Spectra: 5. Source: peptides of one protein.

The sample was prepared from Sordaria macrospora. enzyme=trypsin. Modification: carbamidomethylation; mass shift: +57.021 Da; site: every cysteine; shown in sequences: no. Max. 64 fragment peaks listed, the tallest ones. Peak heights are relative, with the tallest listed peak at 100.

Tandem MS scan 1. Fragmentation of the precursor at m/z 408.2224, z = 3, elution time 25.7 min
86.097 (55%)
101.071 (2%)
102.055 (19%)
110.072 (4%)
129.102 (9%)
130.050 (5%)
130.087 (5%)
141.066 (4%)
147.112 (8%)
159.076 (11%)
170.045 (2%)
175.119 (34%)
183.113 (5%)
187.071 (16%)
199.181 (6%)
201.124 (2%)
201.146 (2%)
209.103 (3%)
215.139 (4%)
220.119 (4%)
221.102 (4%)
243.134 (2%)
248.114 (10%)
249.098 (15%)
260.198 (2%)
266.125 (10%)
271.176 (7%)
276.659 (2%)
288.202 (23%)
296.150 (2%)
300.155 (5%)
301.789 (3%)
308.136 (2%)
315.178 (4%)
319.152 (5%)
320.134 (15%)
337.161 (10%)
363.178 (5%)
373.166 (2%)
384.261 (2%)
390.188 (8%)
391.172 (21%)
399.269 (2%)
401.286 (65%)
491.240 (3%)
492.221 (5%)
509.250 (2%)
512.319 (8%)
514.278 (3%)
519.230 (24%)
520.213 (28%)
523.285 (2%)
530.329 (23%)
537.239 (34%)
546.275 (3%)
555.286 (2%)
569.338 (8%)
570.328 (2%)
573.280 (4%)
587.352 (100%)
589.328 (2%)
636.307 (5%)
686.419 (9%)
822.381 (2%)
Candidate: QHAAEVGELLR
Reliability: 0.99
Assignments:
86.097 (55%) imm L/I
101.071 (2%) a1+
102.055 (19%) imm E
110.072 (4%) imm H
129.102 (9%) ?
130.050 (5%) ?
130.087 (5%) ?
141.066 (4%) ?
147.112 (8%) ?
159.076 (11%) internal GE-CO
170.045 (2%) ?
175.119 (34%) y1+
183.113 (5%) ?
187.071 (16%) internal GE
199.181 (6%) ?
201.124 (2%) ?
201.146 (2%) y3++
209.103 (3%) internal HA
215.139 (4%) internal EL-CO
220.119 (4%) ?
221.102 (4%) ?
243.134 (2%) internal EL
248.114 (10%) b2-H2O+
249.098 (15%) b2-NH3+
260.198 (2%) ?
266.125 (10%) b2+
271.176 (7%) y2-NH3+
276.659 (2%) ?
288.202 (23%) y2+
296.150 (2%) ?
300.155 (5%) internal AEV
301.789 (3%) ?
308.136 (2%) ?
315.178 (4%) ?
319.152 (5%) b3-H2O+
320.134 (15%) b3-NH3+
337.161 (10%) b3+
363.178 (5%) ?
373.166 (2%) ?
384.261 (2%) y3-NH3+
390.188 (8%) b4-H2O+
391.172 (21%) b4-NH3+
399.269 (2%) ?
401.286 (65%) y3+
491.240 (3%) ?
492.221 (5%) ?
509.250 (2%) ?
512.319 (8%) y4-H2O+
514.278 (3%) ?
519.230 (24%) b5-H2O+
520.213 (28%) b5-NH3+
523.285 (2%) ?
530.329 (23%) y4+
537.239 (34%) b5+
546.275 (3%) ?
555.286 (2%) ?
569.338 (8%) y5-H2O+
570.328 (2%) y5-NH3+
573.280 (4%) ?
587.352 (100%) y5+
589.328 (2%) ?
636.307 (5%) b6+
686.419 (9%) y6+
822.381 (2%) b8+

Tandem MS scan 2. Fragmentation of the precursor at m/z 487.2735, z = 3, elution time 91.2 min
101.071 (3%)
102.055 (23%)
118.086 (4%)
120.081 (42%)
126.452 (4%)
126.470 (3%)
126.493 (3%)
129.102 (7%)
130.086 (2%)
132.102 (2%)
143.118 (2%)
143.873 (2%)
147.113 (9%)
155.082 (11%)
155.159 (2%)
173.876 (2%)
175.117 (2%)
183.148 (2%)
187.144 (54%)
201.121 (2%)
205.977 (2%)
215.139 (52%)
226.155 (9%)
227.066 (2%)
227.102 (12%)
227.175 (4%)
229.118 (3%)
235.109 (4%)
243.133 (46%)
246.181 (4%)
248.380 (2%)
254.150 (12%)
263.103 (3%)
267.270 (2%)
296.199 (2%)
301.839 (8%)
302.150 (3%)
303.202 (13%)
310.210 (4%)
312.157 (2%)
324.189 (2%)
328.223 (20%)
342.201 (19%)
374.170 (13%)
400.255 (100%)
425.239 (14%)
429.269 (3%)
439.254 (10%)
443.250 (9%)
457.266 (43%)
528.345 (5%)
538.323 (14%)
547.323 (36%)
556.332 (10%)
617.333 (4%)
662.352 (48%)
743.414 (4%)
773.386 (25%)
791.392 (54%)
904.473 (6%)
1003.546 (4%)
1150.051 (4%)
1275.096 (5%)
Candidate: TILEVLEDFPGVK
Reliability: 0.99
Assignments:
101.071 (3%) ?
102.055 (23%) imm E
118.086 (4%) ?
120.081 (42%) imm F
126.452 (4%) ?
126.470 (3%) ?
126.493 (3%) ?
129.102 (7%) y1-H2O+
130.086 (2%) y1-NH3+
132.102 (2%) ?
143.118 (2%) ?
143.873 (2%) ?
147.113 (9%) y1+
155.082 (11%) internal PG
155.159 (2%) ?
173.876 (2%) ?
175.117 (2%) ?
183.148 (2%) ?
187.144 (54%) a2+
201.121 (2%) internal EV-CO
205.977 (2%) ?
215.139 (52%) b2+
226.155 (9%) ?
227.066 (2%) ?
227.102 (12%) ?
227.175 (4%) internal IL
229.118 (3%) internal EV
235.109 (4%) internal DF-CO
243.133 (46%) internal LE
246.181 (4%) y2+
248.380 (2%) ?
254.150 (12%) internal PGV
263.103 (3%) internal DF
267.270 (2%) ?
296.199 (2%) ?
301.839 (8%) ?
302.150 (3%) internal FPG
303.202 (13%) y3+
310.210 (4%) b3-H2O+
312.157 (2%) ?
324.189 (2%) internal LEV-H2O
328.223 (20%) b3+
342.201 (19%) internal LEV
374.170 (13%) ?
400.255 (100%) y4+
425.239 (14%) ?
429.269 (3%) a4+
439.254 (10%) b4-H2O+
443.250 (9%) ?
457.266 (43%) b4+
528.345 (5%) ?
538.323 (14%) b5-H2O+
547.323 (36%) y5+
556.332 (10%) b5+
617.333 (4%) ?
662.352 (48%) y6+
743.414 (4%) ?
773.386 (25%) y7-H2O+
791.392 (54%) y7+
904.473 (6%) y8+
1003.546 (4%) y9+
1150.051 (4%) ?
1275.096 (5%) ?

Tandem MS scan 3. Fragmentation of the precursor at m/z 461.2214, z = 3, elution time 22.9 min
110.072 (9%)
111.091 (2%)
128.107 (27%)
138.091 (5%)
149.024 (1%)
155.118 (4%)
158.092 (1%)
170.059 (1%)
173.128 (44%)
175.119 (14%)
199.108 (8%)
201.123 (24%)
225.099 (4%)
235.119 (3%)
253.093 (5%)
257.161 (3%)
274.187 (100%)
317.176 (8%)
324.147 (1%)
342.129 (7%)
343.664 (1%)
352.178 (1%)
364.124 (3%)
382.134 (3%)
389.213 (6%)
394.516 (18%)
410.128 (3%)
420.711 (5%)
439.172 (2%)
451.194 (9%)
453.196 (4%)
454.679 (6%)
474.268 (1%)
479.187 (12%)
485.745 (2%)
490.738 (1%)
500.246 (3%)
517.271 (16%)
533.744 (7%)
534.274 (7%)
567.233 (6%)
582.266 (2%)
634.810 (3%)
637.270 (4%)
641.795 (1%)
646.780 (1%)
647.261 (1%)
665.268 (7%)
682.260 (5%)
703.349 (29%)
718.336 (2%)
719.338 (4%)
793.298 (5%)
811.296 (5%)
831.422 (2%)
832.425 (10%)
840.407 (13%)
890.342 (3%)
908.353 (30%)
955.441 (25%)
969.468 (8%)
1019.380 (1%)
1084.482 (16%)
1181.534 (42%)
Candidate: VTPEDHWQDVR
Reliability: 0.99
Assignments:
110.072 (9%) imm H
111.091 (2%) ?
128.107 (27%) ?
138.091 (5%) ?
149.024 (1%) ?
155.118 (4%) ?
158.092 (1%) y1-NH3+
170.059 (1%) ?
173.128 (44%) a2+
175.119 (14%) y1+
199.108 (8%) internal TP
201.123 (24%) b2+
225.099 (4%) internal DH-CO
235.119 (3%) ?
253.093 (5%) internal DH
257.161 (3%) y2-NH3+
274.187 (100%) y2+
317.176 (8%) ?
324.147 (1%) internal HW
342.129 (7%) internal PED
343.664 (1%) y5-NH3++
352.178 (1%) y5++
364.124 (3%) internal EDH-H2O
382.134 (3%) internal EDH
389.213 (6%) y3+
394.516 (18%) y9+++
410.128 (3%) ?
420.711 (5%) y6++
439.172 (2%) internal DHW
451.194 (9%) ?
453.196 (4%) ?
454.679 (6%) ?
474.268 (1%) ?
479.187 (12%) internal PEDH
485.745 (2%) ?
490.738 (1%) ?
500.246 (3%) y4-NH3+
517.271 (16%) y4+
533.744 (7%) y8-H2O++
534.274 (7%) ?
567.233 (6%) internal DHWQ
582.266 (2%) y9-H2O++
634.810 (3%) ?
637.270 (4%) ?
641.795 (1%) y10++
646.780 (1%) ?
647.261 (1%) ?
665.268 (7%) internal PEDHW
682.260 (5%) ?
703.349 (29%) y5+
718.336 (2%) ?
719.338 (4%) ?
793.298 (5%) ?
811.296 (5%) ?
831.422 (2%) ?
832.425 (10%) ?
840.407 (13%) y6+
890.342 (3%) ?
908.353 (30%) ?
955.441 (25%) y7+
969.468 (8%) ?
1019.380 (1%) ?
1084.482 (16%) y8+
1181.534 (42%) y9+

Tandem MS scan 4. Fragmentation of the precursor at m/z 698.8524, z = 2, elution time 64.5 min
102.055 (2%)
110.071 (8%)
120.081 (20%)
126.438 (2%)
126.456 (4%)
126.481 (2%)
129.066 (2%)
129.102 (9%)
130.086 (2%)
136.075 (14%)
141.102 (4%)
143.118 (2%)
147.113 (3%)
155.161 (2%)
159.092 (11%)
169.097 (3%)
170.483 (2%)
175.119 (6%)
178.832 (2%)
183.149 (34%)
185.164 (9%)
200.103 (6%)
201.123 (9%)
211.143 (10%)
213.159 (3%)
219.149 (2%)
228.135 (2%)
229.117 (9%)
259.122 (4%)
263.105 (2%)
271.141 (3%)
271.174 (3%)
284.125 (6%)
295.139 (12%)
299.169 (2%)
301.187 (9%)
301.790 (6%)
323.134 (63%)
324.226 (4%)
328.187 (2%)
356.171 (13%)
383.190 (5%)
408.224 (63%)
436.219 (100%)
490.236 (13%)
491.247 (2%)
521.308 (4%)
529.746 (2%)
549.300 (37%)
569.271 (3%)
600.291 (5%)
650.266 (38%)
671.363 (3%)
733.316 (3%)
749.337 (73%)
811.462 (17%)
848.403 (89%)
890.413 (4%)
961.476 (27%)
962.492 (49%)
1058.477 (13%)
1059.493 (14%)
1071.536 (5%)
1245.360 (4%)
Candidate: [-17.0265]-QNPIIVVCGNSGR
Reliability: 0.99
Assignments:
102.055 (2%) ?
110.071 (8%) ?
120.081 (20%) ?
126.438 (2%) ?
126.456 (4%) ?
126.481 (2%) ?
129.066 (2%) ?
129.102 (9%) ?
130.086 (2%) ?
136.075 (14%) ?
141.102 (4%) ?
143.118 (2%) ?
147.113 (3%) ?
155.161 (2%) ?
159.092 (11%) ?
169.097 (3%) ?
170.483 (2%) ?
175.119 (6%) y1+
178.832 (2%) ?
183.149 (34%) internal PI-CO
185.164 (9%) internal IV-CO
200.103 (6%) ?
201.123 (9%) ?
211.143 (10%) internal PI
213.159 (3%) internal IV
219.149 (2%) ?
228.135 (2%) ?
229.117 (9%) ?
259.122 (4%) ?
263.105 (2%) ?
271.141 (3%) ?
271.174 (3%) ?
284.125 (6%) ?
295.139 (12%) a3+
299.169 (2%) ?
301.187 (9%) ?
301.790 (6%) ?
323.134 (63%) b3+
324.226 (4%) internal PII
328.187 (2%) ?
356.171 (13%) ?
383.190 (5%) ?
408.224 (63%) a4+
436.219 (100%) b4+
490.236 (13%) y5+
491.247 (2%) ?
521.308 (4%) a5+
529.746 (2%) ?
549.300 (37%) b5+
569.271 (3%) ?
600.291 (5%) ?
650.266 (38%) y6+
671.363 (3%) ?
733.316 (3%) ?
749.337 (73%) y7+
811.462 (17%) ?
848.403 (89%) y8+
890.413 (4%) ?
961.476 (27%) ?
962.492 (49%) ?
1058.477 (13%) ?
1059.493 (14%) ?
1071.536 (5%) ?
1245.360 (4%) ?

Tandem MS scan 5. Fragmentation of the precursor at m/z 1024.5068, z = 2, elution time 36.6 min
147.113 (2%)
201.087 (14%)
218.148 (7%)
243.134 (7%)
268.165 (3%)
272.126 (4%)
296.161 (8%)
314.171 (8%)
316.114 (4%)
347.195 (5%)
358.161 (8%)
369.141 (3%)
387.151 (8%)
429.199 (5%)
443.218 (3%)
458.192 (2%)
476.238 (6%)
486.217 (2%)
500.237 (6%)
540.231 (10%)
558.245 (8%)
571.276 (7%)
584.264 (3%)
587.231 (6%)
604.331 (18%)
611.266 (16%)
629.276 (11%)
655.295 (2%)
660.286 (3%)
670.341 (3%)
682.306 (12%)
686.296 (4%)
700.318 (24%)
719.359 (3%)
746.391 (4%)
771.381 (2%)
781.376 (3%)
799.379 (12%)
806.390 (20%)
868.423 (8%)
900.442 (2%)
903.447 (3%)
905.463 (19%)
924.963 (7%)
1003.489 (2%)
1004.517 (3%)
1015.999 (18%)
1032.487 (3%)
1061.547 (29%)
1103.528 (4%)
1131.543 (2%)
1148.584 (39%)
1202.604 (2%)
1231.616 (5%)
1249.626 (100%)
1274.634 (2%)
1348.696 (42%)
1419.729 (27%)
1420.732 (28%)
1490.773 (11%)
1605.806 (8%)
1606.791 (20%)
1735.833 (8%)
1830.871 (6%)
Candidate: EALEDAAVTSGVVSDKEEAK
Reliability: 0.99
Assignments:
147.113 (2%) y1+
201.087 (14%) b2+
218.148 (7%) y2+
243.134 (7%) internal LE
268.165 (3%) ?
272.126 (4%) ?
296.161 (8%) b3-H2O+
314.171 (8%) b3+
316.114 (4%) internal EDA
347.195 (5%) y3+
358.161 (8%) internal LED
369.141 (3%) ?
387.151 (8%) internal EDAA
429.199 (5%) internal ALED
443.218 (3%) b4+
458.192 (2%) ?
476.238 (6%) y4+
486.217 (2%) ?
500.237 (6%) ?
540.231 (10%) b5-H2O+
558.245 (8%) b5+
571.276 (7%) ?
584.264 (3%) ?
587.231 (6%) ?
604.331 (18%) y5+
611.266 (16%) b6-H2O+
629.276 (11%) b6+
655.295 (2%) ?
660.286 (3%) ?
670.341 (3%) ?
682.306 (12%) b7-H2O+
686.296 (4%) ?
700.318 (24%) b7+
719.359 (3%) y6+
746.391 (4%) ?
771.381 (2%) ?
781.376 (3%) b8-H2O+
799.379 (12%) b8+
806.390 (20%) y7+
868.423 (8%) ?
900.442 (2%) b9+
903.447 (3%) ?
905.463 (19%) y8+
924.963 (7%) ?
1003.489 (2%) ?
1004.517 (3%) y9+
1015.999 (18%) precursor-NH3++
1032.487 (3%) ?
1061.547 (29%) y10+
1103.528 (4%) ?
1131.543 (2%) y11-NH3+
1148.584 (39%) y11+
1202.604 (2%) ?
1231.616 (5%) y12-H2O+
1249.626 (100%) y12+
1274.634 (2%) ?
1348.696 (42%) y13+
1419.729 (27%) y14+
1420.732 (28%) y14+ isotope
1490.773 (11%) y15+
1605.806 (8%) y16+
1606.791 (20%) ?
1735.833 (8%) ?
1830.871 (6%) b18+

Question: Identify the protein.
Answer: Uncharacterized protein (SMACR_04784, A0A8S9A434).

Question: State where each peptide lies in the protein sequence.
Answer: VTPEDHWQDVR (273-283), TILEVLEDFPGVK (411-423), QHAAEVGELLR (636-646), QNPIIVVCGNSGR (647-659), EALEDAAVTSGVVSDKEEAK (666-685).

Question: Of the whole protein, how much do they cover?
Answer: 68 of 701 residues, which is 10%.